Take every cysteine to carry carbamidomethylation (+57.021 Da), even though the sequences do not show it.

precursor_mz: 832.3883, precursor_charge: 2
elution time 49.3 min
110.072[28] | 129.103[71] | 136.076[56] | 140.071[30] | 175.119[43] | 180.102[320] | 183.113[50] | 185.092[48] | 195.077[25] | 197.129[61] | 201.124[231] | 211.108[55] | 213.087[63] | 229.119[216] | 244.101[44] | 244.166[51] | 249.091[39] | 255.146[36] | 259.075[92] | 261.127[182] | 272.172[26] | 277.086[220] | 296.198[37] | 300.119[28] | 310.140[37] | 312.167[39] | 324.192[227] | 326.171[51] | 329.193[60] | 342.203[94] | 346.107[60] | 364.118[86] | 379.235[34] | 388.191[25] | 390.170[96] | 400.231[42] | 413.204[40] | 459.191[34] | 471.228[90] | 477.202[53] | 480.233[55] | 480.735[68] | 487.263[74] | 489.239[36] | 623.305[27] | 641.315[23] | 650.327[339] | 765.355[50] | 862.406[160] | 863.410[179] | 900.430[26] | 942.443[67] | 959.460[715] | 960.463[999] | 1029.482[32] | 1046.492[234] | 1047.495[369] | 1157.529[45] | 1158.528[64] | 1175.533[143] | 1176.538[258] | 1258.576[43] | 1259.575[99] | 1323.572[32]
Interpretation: EVLM(ox)ESPPDYSAGPR [99%]
Matched intensity: 58%
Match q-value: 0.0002
Protein: Surfactant protein C (Sftpc, P21841)
Taxon: Mus musculus
Neutral mass: 1662.762 Da
Residues the ladder does not order: E1-V2
Assigned peaks: 175.119 y1, 272.172 y2, 329.193 y3, 400.231 y4, 487.263 y5, 650.327 y6, 765.355 y7, 862.406 y8, 959.460 y9, 480.233 y9²⁺, 1046.492 y10, 1175.533 y11, 229.119 b2, 342.203 b3, 489.239 b4, 255.146 y2-NH3, 312.167 y3-NH3, 1157.529 y11-H2O, 1258.576 y12-CH4SO, 211.108 b2-H2O, 324.192 b3-H2O, 471.228 b4-H2O, 641.315 b6-CH4SO, 201.124 a2, 185.092 int(SP), 213.087 int(PD), 249.091 int(M(ox)E-CO), 259.075 int(M(ox)E-H2O), 261.127 int(LM(ox)), 277.086 int(M(ox)E), 310.140 int(PPD), 346.107 int(M(ox)ES-H2O), 364.118 int(M(ox)ES), 390.170 int(LM(ox)E), 477.202 int(LM(ox)ES), 136.076 Y immonium, 1158.528 y11-H2O 13C

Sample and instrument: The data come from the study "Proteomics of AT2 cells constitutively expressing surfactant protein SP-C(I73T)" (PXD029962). The biological material was derived from Mus musculus. Experimental condition: strain: C57BL/6J; material: isolated lung alveolar type 2 cells; genotype: Sftpc I73T knock-in with Emc3 deletion in AT2 cells (I73T/CreERT;Emc3 flox/flox). Proteins were digested with trypsin. Mass spectrometer Q Exactive HF, fragmentation HCD.